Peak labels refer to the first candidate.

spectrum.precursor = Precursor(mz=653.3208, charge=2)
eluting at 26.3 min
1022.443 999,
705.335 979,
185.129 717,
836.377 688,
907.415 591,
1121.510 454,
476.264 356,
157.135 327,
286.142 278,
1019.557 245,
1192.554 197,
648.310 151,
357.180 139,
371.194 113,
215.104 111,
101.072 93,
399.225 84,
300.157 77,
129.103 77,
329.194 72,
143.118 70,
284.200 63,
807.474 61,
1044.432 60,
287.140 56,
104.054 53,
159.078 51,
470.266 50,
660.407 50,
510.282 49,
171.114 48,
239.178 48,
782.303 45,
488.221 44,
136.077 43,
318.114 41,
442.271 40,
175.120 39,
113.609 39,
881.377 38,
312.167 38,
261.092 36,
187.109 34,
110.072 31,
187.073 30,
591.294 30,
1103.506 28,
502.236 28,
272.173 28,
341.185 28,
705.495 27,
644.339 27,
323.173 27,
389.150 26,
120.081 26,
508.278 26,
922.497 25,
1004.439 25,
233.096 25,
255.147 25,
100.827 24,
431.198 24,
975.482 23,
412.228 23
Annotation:
* 175.120 = y1
* 272.173 = y2
* 329.194 = y3
* 476.264 = y4
* 591.294 = y5
* 648.310 = y6
* 705.335 = y7
* 836.377 = y8
* 907.415 = y9
* 1022.443 = y10
* 1121.510 = y11
* 1192.554 = y12
* 185.129 = b2
* 284.200 = b3
* 399.225 = b4
* 470.266 = b5
* 255.147 = y2-NH3
* 312.167 = y3-NH3
* 1004.439 = y10-H2O
* 1103.506 = y11-H2O
* 157.135 = a2
* 442.271 = a5
* 143.118 = int. AV-CO
* 159.078 = int. DA-CO
* 171.114 = int. AV
* 187.073 = int. DA
* 187.109 = int. VD-CO
* 215.104 = int. VD
* 286.142 = int. AVD
* 318.114 = int. DAM
* 357.180 = int. AVDA
* 104.054 = imm. M
* 120.081 = imm. F
Peptide call: IAVDAMGGDFGPR (confidence 99%)
PTMs: none
Chemical formula: C56H88N16O18S
Monoisotopic mass: 1304.6183 Da
Precursor mass error: +6.7 ppm
Share of listed intensity explained: 82%
Bond coverage: 12 of 12
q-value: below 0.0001
Precursor neutral mass: 1304.627 Da

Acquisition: Experimental condition: material: cells; genotype: wild type; treatment: electron donor: ethanol; dose: 20 mM; medium: sulfate basal medium with cobalt and vitamin B12; time: mid-exponential phase. The peptides come from proteins digested with trypsin. Note that the data were acquired on Orbitrap Exploris 480 with HCD fragmentation.